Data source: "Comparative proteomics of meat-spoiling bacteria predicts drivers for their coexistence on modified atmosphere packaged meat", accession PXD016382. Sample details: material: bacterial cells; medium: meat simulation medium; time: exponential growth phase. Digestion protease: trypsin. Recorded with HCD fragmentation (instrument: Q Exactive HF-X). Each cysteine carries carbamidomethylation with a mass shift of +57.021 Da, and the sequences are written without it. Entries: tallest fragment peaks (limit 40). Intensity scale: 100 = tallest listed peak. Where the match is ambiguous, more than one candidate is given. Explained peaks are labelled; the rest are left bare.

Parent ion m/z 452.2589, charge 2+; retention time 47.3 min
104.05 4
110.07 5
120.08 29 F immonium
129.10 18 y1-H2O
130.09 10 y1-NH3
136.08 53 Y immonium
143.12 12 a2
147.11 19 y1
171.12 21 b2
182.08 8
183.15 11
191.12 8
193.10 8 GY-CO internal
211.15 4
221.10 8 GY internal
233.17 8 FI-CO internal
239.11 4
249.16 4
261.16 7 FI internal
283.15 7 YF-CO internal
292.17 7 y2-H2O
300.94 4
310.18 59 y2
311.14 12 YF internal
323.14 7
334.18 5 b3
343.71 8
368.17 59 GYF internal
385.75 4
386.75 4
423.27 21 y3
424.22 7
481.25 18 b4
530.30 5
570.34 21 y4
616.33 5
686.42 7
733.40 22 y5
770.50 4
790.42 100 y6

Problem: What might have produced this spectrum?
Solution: IGYFIYK
Assignment confidence: 0.99

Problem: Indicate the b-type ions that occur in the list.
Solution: b2, b3 and b4.

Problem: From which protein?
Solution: Carbamoyl-phosphate synthase small subunit (CKN69_01940, A0A5F0MX12, Carnobacterium divergens), residues 349 to 355.

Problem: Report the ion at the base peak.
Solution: The identity of the m/z 790.42 peak is y6: the last 6 residues (GYFIYK), charge 1+.

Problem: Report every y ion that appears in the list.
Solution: y1, y2, y3, y4, y5 and y6.